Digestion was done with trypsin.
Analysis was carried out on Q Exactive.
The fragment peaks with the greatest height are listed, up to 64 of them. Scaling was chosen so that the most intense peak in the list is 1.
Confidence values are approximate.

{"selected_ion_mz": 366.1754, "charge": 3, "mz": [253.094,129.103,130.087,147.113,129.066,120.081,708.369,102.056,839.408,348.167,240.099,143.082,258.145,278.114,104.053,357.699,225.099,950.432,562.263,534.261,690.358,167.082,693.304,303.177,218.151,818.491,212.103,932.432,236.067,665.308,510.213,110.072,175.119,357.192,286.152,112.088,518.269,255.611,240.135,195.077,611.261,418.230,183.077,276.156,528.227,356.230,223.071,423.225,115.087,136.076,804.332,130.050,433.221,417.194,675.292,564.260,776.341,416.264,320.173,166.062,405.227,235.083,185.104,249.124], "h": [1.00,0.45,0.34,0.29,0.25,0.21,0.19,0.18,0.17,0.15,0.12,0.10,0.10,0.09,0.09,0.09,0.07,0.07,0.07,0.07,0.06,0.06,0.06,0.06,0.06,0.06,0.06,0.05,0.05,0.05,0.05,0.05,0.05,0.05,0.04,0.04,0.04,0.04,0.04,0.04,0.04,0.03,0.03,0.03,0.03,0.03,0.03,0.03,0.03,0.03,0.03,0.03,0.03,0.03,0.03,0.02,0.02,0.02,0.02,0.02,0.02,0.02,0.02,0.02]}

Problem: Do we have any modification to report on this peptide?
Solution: No, none.

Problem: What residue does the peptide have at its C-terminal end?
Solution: Lysine, i.e. K.

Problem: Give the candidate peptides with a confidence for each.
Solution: EQMREFEK
Posterior probability: 99%

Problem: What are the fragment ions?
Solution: a1 102.056, Imm-M 104.053, Imm-R-17 112.088, Imm-F 120.081, y1-18 129.103, y1-17 130.087, y1 147.113, b2-18 240.099, y2-18 258.145, y2 276.156, internal-MRE 417.194, y3 423.225, internal-REF 433.221, b4-17 528.227, y4-18 534.261, internal-REFE 562.263, internal-MREF 564.260, y5-18 690.358, y5 708.369, b6-17 804.332, y6 839.408

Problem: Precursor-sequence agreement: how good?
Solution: Expected m/z 366.1746; deviation +2.3 ppm.

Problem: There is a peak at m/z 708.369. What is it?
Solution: m/z 708.369 is due to y5, that is, the last 5 residues (REFEK), charge 1+.